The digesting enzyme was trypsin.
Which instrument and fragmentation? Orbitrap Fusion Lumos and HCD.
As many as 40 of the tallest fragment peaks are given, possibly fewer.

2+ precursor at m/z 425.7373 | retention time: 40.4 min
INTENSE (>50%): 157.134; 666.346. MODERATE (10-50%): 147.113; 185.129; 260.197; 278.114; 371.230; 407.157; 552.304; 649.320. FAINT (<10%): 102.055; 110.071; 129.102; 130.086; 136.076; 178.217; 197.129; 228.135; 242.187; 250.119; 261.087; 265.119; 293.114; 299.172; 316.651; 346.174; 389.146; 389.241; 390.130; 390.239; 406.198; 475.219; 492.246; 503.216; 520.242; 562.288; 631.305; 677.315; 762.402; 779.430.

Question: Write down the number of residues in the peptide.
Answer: The peptide has 7 residues.

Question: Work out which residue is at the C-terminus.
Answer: Lysine (K).

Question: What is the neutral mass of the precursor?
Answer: In daltons, 849.460, from (m/z − 1.00728) × 2.

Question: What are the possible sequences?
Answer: ALNYEIK
Probability: 99%
Other contenders: -

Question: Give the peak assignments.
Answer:
102.06	E immonium
129.10	y1-H2O
130.09	y1-NH3
136.08	Y immonium
147.11	y1
157.13	a2
185.13	b2
228.14	int. LN
242.19	y2-H2O
250.12	int. NY-CO
260.20	y2
265.12	int. YE-CO
278.11	int. NY
293.11	int. YE
299.17	b3
371.23	y3-H2O
389.15	int. NYE-H2O
389.24	y3
406.20	int. YEI
407.16	int. NYE
520.24	int. LNYE
552.30	y4
649.32	y5-NH3
666.35	y5
762.40	y6-NH3
779.43	y6

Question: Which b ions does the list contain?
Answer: b2 and b3.